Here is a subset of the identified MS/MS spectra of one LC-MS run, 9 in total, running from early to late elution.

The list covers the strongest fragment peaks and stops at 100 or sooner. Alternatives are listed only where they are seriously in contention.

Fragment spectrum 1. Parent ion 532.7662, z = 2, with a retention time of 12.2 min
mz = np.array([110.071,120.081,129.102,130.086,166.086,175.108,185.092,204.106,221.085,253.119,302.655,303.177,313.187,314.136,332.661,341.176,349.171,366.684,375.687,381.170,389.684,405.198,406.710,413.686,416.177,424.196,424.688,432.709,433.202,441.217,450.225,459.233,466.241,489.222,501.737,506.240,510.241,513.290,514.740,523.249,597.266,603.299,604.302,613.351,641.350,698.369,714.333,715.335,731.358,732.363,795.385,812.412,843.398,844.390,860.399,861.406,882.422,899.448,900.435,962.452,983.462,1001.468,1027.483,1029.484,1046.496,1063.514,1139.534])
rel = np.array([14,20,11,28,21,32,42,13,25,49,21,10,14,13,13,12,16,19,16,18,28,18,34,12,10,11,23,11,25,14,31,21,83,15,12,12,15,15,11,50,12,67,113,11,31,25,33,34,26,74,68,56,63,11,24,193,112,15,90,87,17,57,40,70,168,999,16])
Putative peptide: RKNNQGNSF 90%
Modified residues: none
Precursor error: +1.8 ppm
Cleavages seen: 5 of 8
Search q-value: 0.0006
Protein: PHD finger protein 20-like protein 1 (PHF20L1, A8MW92)
Residues: 263-271
Labelled peaks: y1 at 166.086, y2 at 253.119, b4 at 513.290, b5 at 641.350, b6 at 698.369, b7 at 812.412, b7^2 at 406.710, b8 at 899.448, b8^2 at 450.225, b6-NH3^2 at 341.176, b7-NH3 at 795.385, b8-NH3 at 882.422, b8-H2O^2 at 441.217, a5 at 613.351, imm(F) at 120.081
Likely interfering peptide: TTEQHGARY, charge 2, m/z 531.75; its peaks: y4 at 466.241, b5 at 597.266, y5 at 603.299, y6 at 731.358, y7 at 860.399

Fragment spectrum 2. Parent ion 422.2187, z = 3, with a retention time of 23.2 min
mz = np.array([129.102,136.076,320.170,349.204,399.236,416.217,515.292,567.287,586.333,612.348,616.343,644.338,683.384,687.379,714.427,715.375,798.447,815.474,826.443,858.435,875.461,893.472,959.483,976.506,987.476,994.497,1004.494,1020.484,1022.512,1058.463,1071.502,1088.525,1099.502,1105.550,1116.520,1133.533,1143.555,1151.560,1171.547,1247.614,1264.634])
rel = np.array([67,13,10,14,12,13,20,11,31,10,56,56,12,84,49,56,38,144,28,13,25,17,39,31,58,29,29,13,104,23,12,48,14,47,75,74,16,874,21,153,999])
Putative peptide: NRYREREEL 90%
Modified residues: none
Precursor error: +1.8 ppm
Cleavages seen: 5 of 8
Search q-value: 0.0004
Protein: Protein KRI1 homolog (KRI1, Q8N9T8)
Residues: 21-29
Labelled peaks: y6^2 at 416.217, y7 at 994.497, b6 at 875.461, b7 at 1004.494, b8 at 1133.533, b8^2 at 567.287, b6-NH3 at 858.435, b7-NH3 at 987.476, b8-NH3 at 1116.520, a7 at 976.506, a8 at 1105.550, parent at 1264.634, imm(Y) at 136.076

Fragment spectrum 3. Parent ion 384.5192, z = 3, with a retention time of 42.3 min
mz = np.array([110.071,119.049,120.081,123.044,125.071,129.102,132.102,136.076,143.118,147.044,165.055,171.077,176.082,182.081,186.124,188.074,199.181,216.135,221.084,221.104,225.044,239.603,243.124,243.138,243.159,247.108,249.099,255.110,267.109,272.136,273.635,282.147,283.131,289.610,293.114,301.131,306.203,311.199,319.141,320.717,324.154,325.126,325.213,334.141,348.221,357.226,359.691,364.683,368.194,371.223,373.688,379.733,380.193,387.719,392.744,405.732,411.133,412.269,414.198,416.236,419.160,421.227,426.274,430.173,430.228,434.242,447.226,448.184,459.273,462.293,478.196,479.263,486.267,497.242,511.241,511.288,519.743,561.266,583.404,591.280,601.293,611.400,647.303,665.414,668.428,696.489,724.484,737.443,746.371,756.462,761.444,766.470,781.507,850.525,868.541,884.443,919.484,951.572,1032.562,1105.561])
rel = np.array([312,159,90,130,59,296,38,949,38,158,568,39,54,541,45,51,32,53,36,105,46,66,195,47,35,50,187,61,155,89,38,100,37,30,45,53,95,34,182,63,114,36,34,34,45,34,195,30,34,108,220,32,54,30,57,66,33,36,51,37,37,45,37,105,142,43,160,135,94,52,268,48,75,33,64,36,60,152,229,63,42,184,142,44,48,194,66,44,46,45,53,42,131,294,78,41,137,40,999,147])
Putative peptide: SKM(ox)DLIEHY 99%
Modified residues: oxidation on M3
Precursor error: +2.5 ppm
Cleavages seen: 6 of 8
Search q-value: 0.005
Protein: GPN-loop GTPase 2 (GPN2, Q9H9Y4)
Residues: 178-186
Labelled peaks: y1 at 182.081, y2 at 319.141, y3 at 448.184, y4 at 561.266, b2 at 216.135, b4 at 478.196, b4^2 at 239.603, b5 at 591.280, y2-H2O at 301.131, y3-H2O at 430.173, y4-H2O^2 at 272.136, b4-CH4SO at 414.198, int IEH at 380.193, imm(H) at 110.071, imm(Y) at 136.076

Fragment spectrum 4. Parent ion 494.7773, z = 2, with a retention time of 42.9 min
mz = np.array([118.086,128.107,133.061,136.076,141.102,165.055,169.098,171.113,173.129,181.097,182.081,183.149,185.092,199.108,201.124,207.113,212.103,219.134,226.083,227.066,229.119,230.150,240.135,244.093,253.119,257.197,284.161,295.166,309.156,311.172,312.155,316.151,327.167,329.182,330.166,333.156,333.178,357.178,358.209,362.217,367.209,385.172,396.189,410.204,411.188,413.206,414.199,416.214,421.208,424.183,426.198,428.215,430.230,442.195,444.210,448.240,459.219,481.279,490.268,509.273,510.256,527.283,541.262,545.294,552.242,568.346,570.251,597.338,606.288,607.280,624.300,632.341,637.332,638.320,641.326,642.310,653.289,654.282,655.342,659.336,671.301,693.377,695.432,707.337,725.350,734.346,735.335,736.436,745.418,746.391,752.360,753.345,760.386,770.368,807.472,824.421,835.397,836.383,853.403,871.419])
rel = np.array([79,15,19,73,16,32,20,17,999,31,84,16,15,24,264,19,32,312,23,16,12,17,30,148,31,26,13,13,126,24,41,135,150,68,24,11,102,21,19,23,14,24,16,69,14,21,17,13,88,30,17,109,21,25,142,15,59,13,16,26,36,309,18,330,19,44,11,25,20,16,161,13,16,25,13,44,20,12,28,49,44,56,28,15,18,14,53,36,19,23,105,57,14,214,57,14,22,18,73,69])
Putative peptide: TKQPIPAAY 90%
Modified residues: none
Precursor error: +1.1 ppm
Cleavages seen: 5 of 8
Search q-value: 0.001
Protein: Parafibromin (CDC73, Q6P1J9)
Residues: 282-290
Labelled peaks: y1 at 182.081, y2 at 253.119, y4 at 421.208, b2 at 230.150, b3 at 358.209, b5 at 568.346, b7 at 736.436, b8 at 807.472, imm(Y) at 136.076

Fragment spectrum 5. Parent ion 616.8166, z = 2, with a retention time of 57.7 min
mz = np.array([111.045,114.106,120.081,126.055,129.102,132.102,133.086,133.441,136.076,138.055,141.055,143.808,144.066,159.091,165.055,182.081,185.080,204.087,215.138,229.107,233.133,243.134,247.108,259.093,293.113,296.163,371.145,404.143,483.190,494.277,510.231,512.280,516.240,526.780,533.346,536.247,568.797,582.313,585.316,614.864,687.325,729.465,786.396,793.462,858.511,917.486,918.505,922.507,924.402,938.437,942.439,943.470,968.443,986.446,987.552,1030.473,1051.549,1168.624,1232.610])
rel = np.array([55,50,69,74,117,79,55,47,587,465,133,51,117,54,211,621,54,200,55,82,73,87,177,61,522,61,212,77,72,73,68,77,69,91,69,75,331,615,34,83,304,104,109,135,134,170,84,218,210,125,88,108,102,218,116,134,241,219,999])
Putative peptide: KKYLM(ox)IEEY 99%
Modified residues: oxidation on M5
Precursor error: +2.3 ppm
Cleavages seen: 4 of 8
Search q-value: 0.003
Protein: BAG family molecular chaperone regulator 3 (BAG3, O95817)
Residues: 449-457
Labelled peaks: y1 at 182.081, b4 at 533.346, b6 at 793.462, b7 at 922.507, b8 at 1051.549, y2-H2O at 293.113, b6-CH4SO at 729.465, b7-CH4SO at 858.511, b8-CH4SO at 987.552, imm(Y) at 136.076

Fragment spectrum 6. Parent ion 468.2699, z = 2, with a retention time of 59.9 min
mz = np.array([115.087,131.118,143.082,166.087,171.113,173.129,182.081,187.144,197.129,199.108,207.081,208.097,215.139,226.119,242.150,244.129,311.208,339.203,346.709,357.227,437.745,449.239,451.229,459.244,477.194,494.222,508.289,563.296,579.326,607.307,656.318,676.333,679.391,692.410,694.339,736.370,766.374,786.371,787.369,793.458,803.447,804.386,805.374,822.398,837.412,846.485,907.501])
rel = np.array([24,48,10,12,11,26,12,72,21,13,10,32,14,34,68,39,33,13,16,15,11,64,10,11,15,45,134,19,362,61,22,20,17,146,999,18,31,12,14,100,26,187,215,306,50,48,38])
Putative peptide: AATLAGRLY 99%
Modified residues: none
Precursor error: +1.7 ppm
Cleavages seen: 5 of 8
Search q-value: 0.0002
Protein: Smoothelin (SMTN, P53814)
Residues: 125-133
Labelled peaks: y1 at 182.081, y4 at 508.289, y5 at 579.326, y6 at 692.410, y6^2 at 346.709, y7 at 793.458, b2 at 143.082, b3 at 244.129, y8-H2O at 846.485, b3-H2O at 226.119, b4-H2O at 339.203, a2 at 115.087, int LAG at 242.150

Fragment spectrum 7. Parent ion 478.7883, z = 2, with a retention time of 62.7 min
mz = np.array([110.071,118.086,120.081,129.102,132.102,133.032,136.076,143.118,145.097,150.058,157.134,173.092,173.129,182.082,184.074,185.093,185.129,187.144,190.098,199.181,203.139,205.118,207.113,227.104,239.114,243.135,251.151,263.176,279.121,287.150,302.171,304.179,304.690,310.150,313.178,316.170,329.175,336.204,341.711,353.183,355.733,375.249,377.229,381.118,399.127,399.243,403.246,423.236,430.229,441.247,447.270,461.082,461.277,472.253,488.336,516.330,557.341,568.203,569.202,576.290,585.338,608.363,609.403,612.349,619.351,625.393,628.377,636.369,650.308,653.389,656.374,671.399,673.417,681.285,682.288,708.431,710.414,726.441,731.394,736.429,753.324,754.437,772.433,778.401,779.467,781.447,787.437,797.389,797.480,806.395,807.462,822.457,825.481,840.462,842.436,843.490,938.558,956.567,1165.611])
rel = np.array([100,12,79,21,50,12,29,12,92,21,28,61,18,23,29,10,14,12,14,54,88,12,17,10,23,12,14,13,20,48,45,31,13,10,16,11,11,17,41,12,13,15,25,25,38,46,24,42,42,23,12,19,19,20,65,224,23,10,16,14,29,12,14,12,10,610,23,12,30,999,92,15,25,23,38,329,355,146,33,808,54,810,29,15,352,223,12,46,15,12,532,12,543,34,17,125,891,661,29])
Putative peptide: FRVLHTAL 99%
Modified residues: none
Precursor error: +1.8 ppm
Cleavages seen: 6 of 7
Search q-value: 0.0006
Protein: Ubiquitin-like protein 7 (UBL7, Q96S82)
Residues: 113-120
Labelled peaks: y1 at 132.102, y2 at 203.139, y4 at 441.247, b2 at 304.179, b3 at 403.246, b4 at 516.330, b5 at 653.389, b6 at 754.437, b7 at 825.481, y2-H2O at 185.129, y4-H2O at 423.236, b2-NH3 at 287.150, b5-NH3 at 636.369, b6-H2O at 736.429, b7-H2O at 807.462, a3 at 375.249, a4 at 488.336, a5 at 625.393, a6 at 726.441, a7 at 797.480, parent at 956.567, int TA-CO at 145.097, int TA at 173.092, int HT at 239.114, int LH at 251.151, int HTA at 310.150, imm(H) at 110.071, imm(F) at 120.081

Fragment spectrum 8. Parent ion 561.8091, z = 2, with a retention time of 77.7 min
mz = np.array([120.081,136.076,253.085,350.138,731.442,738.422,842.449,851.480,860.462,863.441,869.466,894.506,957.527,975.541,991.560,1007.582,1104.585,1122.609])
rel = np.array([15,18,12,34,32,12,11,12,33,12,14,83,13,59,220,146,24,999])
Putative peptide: DRLLRTMAF 90%
Modified residues: none
Precursor error: +1.9 ppm
Cleavages seen: 3 of 8
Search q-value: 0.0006
Protein: Protein zyg-11 homolog B (ZYG11B, Q9C0D3)
Residues: 56-64
Labelled peaks: y7 at 851.480, y8 at 1007.582, b8 at 957.527, b6-NH3 at 738.422, b7-NH3 at 869.466, parent at 1122.609, imm(F) at 120.081
Likely interfering peptide: MPYTRLTQL, charge 2, m/z 561.80; its peaks: y6 at 731.442, b7 at 863.441, y7 at 894.506, y8 at 991.560

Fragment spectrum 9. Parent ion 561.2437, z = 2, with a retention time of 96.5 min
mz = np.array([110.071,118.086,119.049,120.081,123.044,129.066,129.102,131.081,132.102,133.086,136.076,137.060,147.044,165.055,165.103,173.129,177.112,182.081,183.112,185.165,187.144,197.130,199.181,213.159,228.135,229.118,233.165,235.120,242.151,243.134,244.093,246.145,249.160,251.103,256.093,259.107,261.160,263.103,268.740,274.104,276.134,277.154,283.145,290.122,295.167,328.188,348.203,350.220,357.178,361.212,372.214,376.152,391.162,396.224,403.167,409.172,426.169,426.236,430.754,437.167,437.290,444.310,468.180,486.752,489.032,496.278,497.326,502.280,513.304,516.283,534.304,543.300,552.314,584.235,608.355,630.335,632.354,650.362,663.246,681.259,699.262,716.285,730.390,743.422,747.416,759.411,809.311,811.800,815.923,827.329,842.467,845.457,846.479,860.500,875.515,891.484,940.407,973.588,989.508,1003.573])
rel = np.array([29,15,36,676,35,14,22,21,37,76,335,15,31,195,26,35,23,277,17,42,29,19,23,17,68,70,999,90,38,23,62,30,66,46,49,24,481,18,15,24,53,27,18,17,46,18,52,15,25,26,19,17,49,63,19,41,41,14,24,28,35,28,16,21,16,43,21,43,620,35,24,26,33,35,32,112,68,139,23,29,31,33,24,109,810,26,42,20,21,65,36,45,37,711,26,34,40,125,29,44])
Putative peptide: ASDYFDQLY 99%
Modified residues: none
Precursor error: +1.4 ppm
Cleavages seen: 6 of 8
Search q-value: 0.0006
Protein: Glutamine--tRNA ligase (QARS1, P47897)
Residues: 335-343
Labelled peaks: y1 at 182.081, y2 at 295.167, b3 at 274.104, b4 at 437.167, b5 at 584.235, b6 at 699.262, b7 at 827.329, b8 at 940.407, y2-H2O at 277.154, b3-H2O at 256.093, b6-H2O at 681.259, b7-H2O at 809.311, a2 at 131.081, a4 at 409.172, int DQL at 357.178, int FDQ at 391.162, int DYF at 426.169, imm(F) at 120.081, imm(Y) at 136.076

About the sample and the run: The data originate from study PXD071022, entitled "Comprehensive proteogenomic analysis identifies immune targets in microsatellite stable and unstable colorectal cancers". Organism: Homo sapiens. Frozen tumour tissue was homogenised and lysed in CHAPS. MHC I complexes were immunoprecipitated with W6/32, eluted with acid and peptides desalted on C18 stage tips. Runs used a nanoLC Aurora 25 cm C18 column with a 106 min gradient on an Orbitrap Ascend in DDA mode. Conditions of this sample: material: primary tumor tissue (colon); clinical group: colorectal adenocarcinoma; extract: HLA class I peptides (W6/32 immunoprecipitation). Digestion enzyme: none used. Spectra from Orbitrap Ascend.